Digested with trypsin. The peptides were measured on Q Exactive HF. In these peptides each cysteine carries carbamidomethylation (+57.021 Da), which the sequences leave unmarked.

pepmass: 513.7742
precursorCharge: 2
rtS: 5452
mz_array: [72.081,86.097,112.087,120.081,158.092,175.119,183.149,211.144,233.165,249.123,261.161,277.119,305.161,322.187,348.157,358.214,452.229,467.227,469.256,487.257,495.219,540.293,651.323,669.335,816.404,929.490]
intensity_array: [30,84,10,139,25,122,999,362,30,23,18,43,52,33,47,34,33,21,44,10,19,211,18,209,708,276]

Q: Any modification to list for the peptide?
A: None to report.

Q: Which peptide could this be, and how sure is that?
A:
  PLFEAFFR (0.99)

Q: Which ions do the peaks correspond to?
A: 86.097 is Imm-L/I, 112.087 is Imm-R-NH3, 120.081 is Imm-F, 158.092 is y1-NH3, 175.119 is y1, 183.149 is a2, 211.144 is b2, 233.165 is int LF-CO, 249.123 is int FE-CO, 261.161 is int LF, 277.119 is int FE, 305.161 is y2-NH3, 322.187 is y2, 348.157 is int FEA, 358.214 is b3, 452.229 is y3-NH3, 469.256 is y3, 487.257 is b4, 540.293 is y4, 651.323 is y5-H2O, 669.335 is y5, 816.404 is y6, 929.490 is y7

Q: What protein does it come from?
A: UDP-galactopyranose mutase (MLI01_16910, A0A4Y4B591, Microbacterium maritypicum), residues 149 to 156 (shared; other genes: 1).

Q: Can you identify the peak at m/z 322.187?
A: Assignment for m/z 322.187: y2, i.e. the last 2 residues (FR), charge 1+.